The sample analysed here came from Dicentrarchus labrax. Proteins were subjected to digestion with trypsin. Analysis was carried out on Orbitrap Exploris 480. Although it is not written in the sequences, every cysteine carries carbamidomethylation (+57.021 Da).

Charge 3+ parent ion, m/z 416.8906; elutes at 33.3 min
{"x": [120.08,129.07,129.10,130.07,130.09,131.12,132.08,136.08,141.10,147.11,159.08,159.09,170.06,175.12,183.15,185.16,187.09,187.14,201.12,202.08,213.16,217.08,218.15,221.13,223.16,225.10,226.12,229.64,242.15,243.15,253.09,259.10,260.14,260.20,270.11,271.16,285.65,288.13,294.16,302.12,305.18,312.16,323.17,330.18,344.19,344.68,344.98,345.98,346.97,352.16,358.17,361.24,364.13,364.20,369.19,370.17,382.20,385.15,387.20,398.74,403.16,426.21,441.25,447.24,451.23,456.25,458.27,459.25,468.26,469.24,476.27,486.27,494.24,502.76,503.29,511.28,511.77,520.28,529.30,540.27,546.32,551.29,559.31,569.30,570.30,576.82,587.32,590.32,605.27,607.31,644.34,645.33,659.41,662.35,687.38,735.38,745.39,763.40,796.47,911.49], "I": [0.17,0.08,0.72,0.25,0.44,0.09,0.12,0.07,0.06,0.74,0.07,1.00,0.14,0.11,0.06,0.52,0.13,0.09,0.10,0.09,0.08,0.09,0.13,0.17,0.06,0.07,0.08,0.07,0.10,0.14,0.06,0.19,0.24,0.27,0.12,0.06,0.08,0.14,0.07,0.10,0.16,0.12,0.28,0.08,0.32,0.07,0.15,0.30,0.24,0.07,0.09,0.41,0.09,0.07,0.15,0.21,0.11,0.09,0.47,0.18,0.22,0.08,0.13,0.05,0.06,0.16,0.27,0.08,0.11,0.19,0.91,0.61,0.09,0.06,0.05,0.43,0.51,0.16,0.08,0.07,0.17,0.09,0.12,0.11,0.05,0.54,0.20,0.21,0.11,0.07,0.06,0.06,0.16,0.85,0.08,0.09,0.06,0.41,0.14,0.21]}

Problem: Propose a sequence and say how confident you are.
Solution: KNSGVTWDTLK
Confidence: 99%

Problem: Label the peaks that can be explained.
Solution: 129.10 y1-H2O, 130.09 y1-NH3, 147.11 y1, 159.09 immonium W, 201.12 int VT, 202.08 int NS, 217.08 int DT, 226.12 b2-NH3, 243.15 b2, 259.10 int NSG, 260.14 int TW-CO, 260.20 y2, 285.65 b6-NH3++, 288.13 int TW, 294.16 b6++, 302.12 int WD, 323.17 y5-NH3++, 330.18 b3, 358.17 int NSGV, 361.24 y3, 369.19 b4-H2O, 370.17 b4-NH3, 382.20 y6++, 387.20 b4, 468.26 b5-H2O, 469.24 b5-NH3, 476.27 y4, 486.27 b5, 569.30 b6-H2O, 587.32 b6, 644.34 y5-H2O, 662.35 y5, 745.39 y6-H2O, 763.40 y6